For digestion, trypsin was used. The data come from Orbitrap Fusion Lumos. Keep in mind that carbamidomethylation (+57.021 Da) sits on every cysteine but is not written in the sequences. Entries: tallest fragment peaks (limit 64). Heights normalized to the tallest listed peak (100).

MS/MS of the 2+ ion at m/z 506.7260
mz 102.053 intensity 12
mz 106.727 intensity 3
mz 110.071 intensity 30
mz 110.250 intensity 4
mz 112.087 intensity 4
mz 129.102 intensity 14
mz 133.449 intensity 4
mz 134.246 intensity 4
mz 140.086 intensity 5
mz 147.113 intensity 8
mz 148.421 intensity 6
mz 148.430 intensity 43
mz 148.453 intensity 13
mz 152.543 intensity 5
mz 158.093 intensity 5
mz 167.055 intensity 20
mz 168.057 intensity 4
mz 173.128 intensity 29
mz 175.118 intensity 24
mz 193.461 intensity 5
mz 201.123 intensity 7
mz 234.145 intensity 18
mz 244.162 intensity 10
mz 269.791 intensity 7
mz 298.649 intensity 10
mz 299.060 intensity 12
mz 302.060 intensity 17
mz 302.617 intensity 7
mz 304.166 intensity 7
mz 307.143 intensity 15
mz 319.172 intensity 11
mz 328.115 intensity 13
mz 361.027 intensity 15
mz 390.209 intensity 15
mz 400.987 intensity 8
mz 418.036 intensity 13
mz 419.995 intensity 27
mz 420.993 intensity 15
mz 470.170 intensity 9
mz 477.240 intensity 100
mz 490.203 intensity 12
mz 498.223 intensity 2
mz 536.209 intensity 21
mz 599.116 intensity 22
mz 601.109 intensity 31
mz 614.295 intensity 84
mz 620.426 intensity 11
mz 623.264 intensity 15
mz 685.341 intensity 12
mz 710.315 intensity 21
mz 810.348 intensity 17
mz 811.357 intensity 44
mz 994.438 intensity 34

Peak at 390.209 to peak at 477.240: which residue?
A difference of 87.031 is observed; it matches serine (S), residue mass 87.032.

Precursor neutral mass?
Taking the proton mass 1.00728 off the m/z and then multiplying by 2 gives 1011.437 Da.

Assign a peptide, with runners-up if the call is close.
(-17.03)-QSEAHSAGSR
Confidence: near certain, 99%

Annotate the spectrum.
mz,ion
110.071,immonium H
112.087,immonium R-NH3
158.093,y(1)-NH3
175.118,y(1)
298.649,y(6)-H2O++
319.172,y(3)
328.115,b(3)
390.209,y(4)
477.240,y(5)
536.209,b(5)
614.295,y(6)
685.341,y(7)

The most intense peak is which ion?
The ion y(5) gives the peak at m/z 477.240; it corresponds to the last 5 residues (SAGSR), charge 1+.

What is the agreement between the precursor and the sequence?
The m/z should be 506.7258 in theory, so the error is +0.5 ppm.

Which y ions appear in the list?
y1, y3, y4, y5, y6 and y7.

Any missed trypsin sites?
No missed sites.